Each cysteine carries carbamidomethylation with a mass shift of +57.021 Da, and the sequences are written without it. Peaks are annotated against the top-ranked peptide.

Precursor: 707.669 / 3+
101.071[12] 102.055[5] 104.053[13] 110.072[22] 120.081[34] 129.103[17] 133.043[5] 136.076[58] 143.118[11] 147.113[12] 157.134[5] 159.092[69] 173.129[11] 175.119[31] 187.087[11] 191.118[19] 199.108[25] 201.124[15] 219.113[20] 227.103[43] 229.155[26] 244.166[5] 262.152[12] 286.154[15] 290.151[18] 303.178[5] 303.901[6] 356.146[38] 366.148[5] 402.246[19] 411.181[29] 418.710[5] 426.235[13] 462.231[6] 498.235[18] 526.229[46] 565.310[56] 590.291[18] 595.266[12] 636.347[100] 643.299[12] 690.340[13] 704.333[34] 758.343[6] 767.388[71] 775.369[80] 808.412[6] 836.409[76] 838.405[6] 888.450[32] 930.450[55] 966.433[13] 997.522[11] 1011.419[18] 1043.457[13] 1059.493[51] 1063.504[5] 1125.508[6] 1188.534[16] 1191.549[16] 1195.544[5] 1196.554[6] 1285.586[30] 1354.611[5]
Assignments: [(636.347, "y5+"), (836.409, "b7+"), (767.388, "y6+"), (136.076, "immonium Y"), (565.310, "y4+"), (930.450, "y7+"), (1059.493, "y8+"), (227.103, "int. PE"), (356.146, "int. PEE"), (175.119, "y1+"), (1285.586, "y10+"), (411.181, "b3+"), (199.108, "int. PE-CO"), (110.072, "immonium H"), (402.246, "y3+"), (1191.549, "b10+"), (1188.534, "y9+"), (286.154, "y2-NH3+"), (201.124, "int. SL"), (104.053, "immonium M"), (690.340, "b6-H2O+"), (426.235, "int. PSLQ"), (101.071, "immonium Q"), (643.299, "y10++"), (595.266, "b5+"), (173.129, "int. SL-CO"), (808.412, "a7+"), (462.231, "int. AYVQ"), (1354.611, "b11+"), (418.710, "b7++"), (366.148, "int. YMA"), (102.055, "immonium E"), (303.178, "y2+"), (133.043, "immonium C(cam)")]
Candidate: LCHPSLQPEEYMAYVQR [99%]
Mods: only the fixed ones
Explained intensity: 61%
Cleavages seen: 12 of 16

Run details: Organism(s): Homo sapiens. Sample conditions: material: stimulated saliva; extract: LysC and trypsin digest; method: nano-LC C18 reversed phase, Q Exactive HF, top12 DDA HCD. Fragmentation technique: HCD.